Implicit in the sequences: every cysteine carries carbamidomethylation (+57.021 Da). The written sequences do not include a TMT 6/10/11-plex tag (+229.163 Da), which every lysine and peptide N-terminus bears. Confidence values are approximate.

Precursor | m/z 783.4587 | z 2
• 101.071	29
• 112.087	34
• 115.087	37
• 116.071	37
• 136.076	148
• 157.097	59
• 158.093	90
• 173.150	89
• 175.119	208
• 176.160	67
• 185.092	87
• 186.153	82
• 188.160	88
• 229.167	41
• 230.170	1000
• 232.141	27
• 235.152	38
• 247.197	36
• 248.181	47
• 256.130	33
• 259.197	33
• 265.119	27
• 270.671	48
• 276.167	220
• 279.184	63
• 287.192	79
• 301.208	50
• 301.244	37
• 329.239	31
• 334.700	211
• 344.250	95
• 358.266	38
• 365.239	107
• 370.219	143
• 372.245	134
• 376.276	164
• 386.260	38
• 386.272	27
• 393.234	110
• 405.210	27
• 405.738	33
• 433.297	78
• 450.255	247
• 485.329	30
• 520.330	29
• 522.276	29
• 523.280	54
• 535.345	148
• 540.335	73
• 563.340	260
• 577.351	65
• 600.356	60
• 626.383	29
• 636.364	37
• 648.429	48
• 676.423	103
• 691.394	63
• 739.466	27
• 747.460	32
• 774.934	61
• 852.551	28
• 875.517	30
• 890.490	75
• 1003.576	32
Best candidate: YGLIAQNGSGK
Certainty: high
Other candidates: none
Mods: only the fixed ones; Calculated monoisotopic mass: 1564.8979 Da; Mass error: +3.2 ppm; Explained intensity: 50%; Bond coverage: 10 of 10; Species: Emiliania huxleyi; Precursor neutral mass: 1564.903 Da; Order taken from the database: none
Marked peaks: 376.276 [y1], 433.297 [y2], 520.330 [y3], 577.351 [y4], 691.394 [y5], 890.490 [y7], 1003.576 [y8], 393.234 [b1], 450.255 [b2], 563.340 [b3], 676.423 [b4], 747.460 [b5], 875.517 [b6], 358.266 [y1-H2O], 365.239 [a1], 535.345 [a3], 648.429 [a4], 101.071 [immonium Q], 136.076 [immonium Y], 230.170 [cleaved tag]

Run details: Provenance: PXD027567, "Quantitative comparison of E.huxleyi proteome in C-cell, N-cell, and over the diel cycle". The sample is from Emiliania huxleyi. Digestion enzyme: trypsin. Run on Q Exactive HF, fragmented with HCD.